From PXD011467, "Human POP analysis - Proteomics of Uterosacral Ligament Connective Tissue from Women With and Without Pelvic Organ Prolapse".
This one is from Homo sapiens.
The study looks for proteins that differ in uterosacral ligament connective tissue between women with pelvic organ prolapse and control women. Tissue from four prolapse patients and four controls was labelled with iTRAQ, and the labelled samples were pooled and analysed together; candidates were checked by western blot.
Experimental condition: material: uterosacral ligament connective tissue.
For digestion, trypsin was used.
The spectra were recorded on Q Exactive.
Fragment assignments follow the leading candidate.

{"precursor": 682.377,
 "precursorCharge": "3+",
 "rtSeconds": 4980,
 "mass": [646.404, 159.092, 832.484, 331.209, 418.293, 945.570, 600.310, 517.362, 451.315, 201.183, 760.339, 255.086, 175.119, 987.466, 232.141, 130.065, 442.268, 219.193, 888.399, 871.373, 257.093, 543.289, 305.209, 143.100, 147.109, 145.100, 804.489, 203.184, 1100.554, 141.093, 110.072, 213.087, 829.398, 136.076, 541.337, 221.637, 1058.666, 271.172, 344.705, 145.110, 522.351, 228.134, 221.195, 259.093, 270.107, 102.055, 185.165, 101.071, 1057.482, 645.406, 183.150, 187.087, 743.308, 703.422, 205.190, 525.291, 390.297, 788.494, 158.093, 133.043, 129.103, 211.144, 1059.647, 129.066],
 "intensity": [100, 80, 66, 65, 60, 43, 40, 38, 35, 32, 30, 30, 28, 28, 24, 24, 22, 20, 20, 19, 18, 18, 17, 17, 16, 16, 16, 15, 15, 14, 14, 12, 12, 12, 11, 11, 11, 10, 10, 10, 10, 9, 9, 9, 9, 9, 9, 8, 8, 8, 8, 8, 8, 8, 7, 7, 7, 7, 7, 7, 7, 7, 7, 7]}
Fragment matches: 646.404 b3, 159.092 W immonium, 832.484 b4, 331.209 y3, 418.293 b1, 945.570 b5, 600.310 y6, 517.362 b2, 760.339 y7, 175.119 y1, 987.466 y9, 232.141 y2, 888.399 y8, 871.373 y8-NH3, 543.289 y5, 804.489 a4, 1100.554 y10, 213.087 int(PD), 1058.666 b6, 228.134 int(VQ), 270.107 int(GPD), 102.055 E immonium, 101.071 Q immonium, 743.308 y7-NH3, 390.297 a1, 158.093 y1-NH3, 133.043 C(cam) immonium
Call: [iTRAQ8plex]-LVEWIIVQC[Carbamidomethyl]GPDVGR - firm
Mods: an iTRAQ 8-plex tag on the N-terminus and carbamidomethylation on C9 | Elemental formula: C85[13C]7H149N24[15N]O25S | Theoretical neutral mass: 2044.1082 Da | Intensity explained: 61% | Bonds covered: 13 of 14 | Protein: Transgelin (TAGLN, Q01995) | Residues: 30-44 | Neutral mass: 2044.109 Da | Order not shown by the fragments: P11-D12